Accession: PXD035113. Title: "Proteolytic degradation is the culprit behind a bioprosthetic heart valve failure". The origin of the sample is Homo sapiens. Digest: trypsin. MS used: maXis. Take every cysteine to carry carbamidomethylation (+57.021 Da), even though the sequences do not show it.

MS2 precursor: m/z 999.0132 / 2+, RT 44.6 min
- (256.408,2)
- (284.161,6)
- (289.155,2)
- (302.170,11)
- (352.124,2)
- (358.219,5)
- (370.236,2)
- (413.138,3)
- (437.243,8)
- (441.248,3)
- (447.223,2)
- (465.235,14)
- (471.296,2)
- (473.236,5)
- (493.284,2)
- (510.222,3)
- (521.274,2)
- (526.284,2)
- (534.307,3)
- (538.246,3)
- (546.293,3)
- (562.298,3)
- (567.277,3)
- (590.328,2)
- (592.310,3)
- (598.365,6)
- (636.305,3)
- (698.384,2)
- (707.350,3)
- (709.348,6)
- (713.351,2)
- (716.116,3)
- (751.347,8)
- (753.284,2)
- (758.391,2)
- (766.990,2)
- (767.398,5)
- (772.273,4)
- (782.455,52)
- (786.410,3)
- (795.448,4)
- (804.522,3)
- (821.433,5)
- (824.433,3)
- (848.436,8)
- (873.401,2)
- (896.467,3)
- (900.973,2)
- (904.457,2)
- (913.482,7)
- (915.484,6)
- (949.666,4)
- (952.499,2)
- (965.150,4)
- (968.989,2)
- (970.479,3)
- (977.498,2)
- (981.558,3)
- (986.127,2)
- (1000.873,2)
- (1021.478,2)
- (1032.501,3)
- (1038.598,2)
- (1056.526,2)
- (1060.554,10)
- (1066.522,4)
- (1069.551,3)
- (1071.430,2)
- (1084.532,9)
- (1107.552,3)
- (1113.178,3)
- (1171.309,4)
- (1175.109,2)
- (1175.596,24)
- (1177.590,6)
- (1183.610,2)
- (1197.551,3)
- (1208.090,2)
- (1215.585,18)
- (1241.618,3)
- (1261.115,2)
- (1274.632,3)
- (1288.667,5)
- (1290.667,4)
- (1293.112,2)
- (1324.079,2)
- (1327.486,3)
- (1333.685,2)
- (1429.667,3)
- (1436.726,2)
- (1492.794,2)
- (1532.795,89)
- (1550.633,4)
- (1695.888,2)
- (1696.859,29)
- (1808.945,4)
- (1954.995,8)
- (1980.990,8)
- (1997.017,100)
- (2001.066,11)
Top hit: TSIYPFLDFMPSPQVVR (99%)
Molecular formula: C94H141N21O25S | Calculated mass: 1996.0128 Da | Bond coverage: 10 of 16 | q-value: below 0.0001 | Source protein: Biotinidase (BTD, P43251) | Neutral mass: 1996.012 Da | Residues the ladder does not order: T1-S2, P11-S12, P13-R17
Explained peaks: b3-H2O 284.161 | b3 302.170 | a4 437.243 | b4-H2O 447.223 | b4 465.235 | internal-IYPF 521.274 | b5 562.298 | y5 598.365 | b6 709.348 | internal-PFLDFM 751.347 | y13-NH3^2+ 758.391 | y7 782.455 | y14^2+ 848.436 | y8-NH3 896.467 | y8 913.482 | y9 1060.554 | b9-H2O 1066.522 | b9 1084.532 | y10 1175.596 | b10-H2O 1197.551 | b10 1215.585 | y11 1288.667 | y13 1532.795 | y14 1695.888 | y15 1808.945 | prec 1997.017